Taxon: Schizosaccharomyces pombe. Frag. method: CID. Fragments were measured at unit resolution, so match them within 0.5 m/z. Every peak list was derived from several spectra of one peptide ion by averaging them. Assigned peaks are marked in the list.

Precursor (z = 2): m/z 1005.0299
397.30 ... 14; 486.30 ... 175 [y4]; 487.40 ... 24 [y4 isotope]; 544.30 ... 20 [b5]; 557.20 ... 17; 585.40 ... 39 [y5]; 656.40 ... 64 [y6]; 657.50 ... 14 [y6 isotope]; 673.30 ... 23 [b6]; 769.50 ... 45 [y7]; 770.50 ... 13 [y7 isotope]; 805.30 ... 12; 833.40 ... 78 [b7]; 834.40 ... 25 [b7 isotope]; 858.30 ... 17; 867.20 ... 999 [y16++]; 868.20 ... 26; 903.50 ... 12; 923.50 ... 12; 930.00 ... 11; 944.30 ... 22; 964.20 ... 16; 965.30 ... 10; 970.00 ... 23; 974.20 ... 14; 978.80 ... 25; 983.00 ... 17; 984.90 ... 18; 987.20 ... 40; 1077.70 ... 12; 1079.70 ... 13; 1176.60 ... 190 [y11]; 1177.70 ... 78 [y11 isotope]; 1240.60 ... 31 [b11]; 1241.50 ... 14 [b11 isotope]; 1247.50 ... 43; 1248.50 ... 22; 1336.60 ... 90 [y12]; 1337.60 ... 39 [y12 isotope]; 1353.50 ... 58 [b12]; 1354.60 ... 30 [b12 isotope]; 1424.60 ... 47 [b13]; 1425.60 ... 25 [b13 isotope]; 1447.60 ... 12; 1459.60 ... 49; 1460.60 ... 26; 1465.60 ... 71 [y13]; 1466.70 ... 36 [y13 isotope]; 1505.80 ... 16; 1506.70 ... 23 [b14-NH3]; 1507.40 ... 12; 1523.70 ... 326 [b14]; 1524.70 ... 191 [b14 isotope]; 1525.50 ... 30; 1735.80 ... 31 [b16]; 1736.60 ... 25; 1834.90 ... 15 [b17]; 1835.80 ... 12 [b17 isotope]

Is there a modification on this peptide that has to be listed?
Yes. Mods: carbamidomethylation on C7.

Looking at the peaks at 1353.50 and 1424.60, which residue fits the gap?
Taking the difference yields 71.10, in agreement with alanine (A), residue mass 71.04.

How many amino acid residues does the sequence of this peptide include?
18 residues long.

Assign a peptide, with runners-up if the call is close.
YLPGIEC[Carbamidomethyl]PPNVIAVPDVR, very strong

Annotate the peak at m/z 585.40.
m/z 585.40, ion y5, the last 5 residues (VPDVR), charge 1+.

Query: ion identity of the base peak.
mz=867.20; ion=y16++; description=the last 16 residues (PGIECPPNVIAVPDVR), charge 2+